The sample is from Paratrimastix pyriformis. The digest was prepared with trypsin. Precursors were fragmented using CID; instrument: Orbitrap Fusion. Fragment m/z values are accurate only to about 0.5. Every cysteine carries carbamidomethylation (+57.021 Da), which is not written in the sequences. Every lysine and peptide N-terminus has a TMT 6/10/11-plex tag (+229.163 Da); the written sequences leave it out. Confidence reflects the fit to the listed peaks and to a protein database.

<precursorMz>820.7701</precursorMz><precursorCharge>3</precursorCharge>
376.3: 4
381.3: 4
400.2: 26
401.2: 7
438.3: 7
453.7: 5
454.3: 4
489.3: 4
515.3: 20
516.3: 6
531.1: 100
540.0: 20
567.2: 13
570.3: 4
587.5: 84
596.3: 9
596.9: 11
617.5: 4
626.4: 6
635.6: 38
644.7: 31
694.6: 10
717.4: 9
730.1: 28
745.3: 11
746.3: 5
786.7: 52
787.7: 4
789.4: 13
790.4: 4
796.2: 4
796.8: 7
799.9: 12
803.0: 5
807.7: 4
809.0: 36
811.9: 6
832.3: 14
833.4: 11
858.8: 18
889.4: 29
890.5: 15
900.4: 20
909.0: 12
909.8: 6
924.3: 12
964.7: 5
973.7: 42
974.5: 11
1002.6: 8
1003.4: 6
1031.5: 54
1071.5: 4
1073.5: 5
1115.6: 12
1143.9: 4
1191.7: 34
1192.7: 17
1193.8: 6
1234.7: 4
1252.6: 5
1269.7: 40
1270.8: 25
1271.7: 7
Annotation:
mz,ion
1031.5,b18²⁺
786.7,b13²⁺
973.7,b17²⁺
1269.7,y13
635.6,y13²⁺
1191.7,b9
889.4,y9
730.1,b12²⁺
400.2,y4
1270.8,y13+i
515.3,y5
540.0,b8²⁺
858.8,b15²⁺
1192.7,b9+i
890.5,y9+i
832.3,y8
567.2,b3
909.0,b16²⁺
745.3,y7
694.6,b11²⁺
596.3,b9²⁺
1002.6,y10
401.2,y4+i
1003.4,y10+i
516.3,y5+i
1252.6,y13-NH3
1073.5,y11
964.7,b17-H2O²⁺
746.3,y7+i
1143.9,b21²⁺
489.3,b7²⁺
Candidates:
- HEAPLEATIPVAIGSTEDPAGR (99%)
Formula: C104[13C]4H175N28[15N]O36
Error: +1.0 ppm
Explained intensity: 56%
Bonds covered: 13 of 21
Source protein: Peptidase M16C associated domain-containing protein (PAPYR_8697, A0ABQ8UEQ7)
Species: Paratrimastix pyriformis
Observed mass: 2459.288 Da
Residues whose order the peaks leave open: H1-A3, P4-A7, P10-V11, P19-G21